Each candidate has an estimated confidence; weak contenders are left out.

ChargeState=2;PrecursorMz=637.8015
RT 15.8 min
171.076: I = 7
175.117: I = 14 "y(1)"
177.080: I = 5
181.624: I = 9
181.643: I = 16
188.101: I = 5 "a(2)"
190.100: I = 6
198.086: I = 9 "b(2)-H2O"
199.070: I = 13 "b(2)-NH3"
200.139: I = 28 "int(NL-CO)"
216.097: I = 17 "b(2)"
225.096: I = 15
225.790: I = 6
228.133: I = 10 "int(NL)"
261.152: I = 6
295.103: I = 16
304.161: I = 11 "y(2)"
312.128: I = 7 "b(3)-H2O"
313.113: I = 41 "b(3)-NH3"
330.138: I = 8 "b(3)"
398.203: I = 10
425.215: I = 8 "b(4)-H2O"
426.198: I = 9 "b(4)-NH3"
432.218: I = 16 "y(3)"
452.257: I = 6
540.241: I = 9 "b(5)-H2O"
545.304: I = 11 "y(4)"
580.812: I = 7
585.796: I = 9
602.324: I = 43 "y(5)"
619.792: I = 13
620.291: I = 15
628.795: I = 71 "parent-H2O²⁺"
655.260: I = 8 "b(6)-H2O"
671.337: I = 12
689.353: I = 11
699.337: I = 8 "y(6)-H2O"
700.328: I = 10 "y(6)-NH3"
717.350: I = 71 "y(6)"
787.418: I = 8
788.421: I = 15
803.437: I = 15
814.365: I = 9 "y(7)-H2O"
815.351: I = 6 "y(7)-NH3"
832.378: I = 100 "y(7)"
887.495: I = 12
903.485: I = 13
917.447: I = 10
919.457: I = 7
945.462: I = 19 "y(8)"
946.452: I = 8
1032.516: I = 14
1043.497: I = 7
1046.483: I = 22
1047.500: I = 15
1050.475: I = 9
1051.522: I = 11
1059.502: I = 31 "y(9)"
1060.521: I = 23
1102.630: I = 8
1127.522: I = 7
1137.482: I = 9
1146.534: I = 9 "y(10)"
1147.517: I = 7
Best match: QSNLDN[Deamidated]GLQER
Chance of being right: 99%
Modified residues: deamidation on N6 | Molecular formula: C50H83N17O22 | Calculated mass: 1273.5899 Da | Precursor mass error: -1.1 ppm | Bond coverage: 10 of 10 | From protein: Nucleotide exchange factor SIL1 (SIL1, Q08199) | Protein positions: 377-387 | Species: Saccharomyces cerevisiae | Observed mass: 1273.588 Da | Order taken from the database: none

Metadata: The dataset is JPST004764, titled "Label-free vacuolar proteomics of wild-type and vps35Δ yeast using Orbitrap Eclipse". This one is from Saccharomyces cerevisiae. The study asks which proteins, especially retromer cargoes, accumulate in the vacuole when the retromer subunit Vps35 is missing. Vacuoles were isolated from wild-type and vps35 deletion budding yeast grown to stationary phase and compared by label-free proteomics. Sample conditions: strain: BY4741; material: isolated vacuoles; genotype: vps35 deletion; time: stationary phase. Digestion was done with trypsin. Instrument: Orbitrap Eclipse; fragmentation: HCD.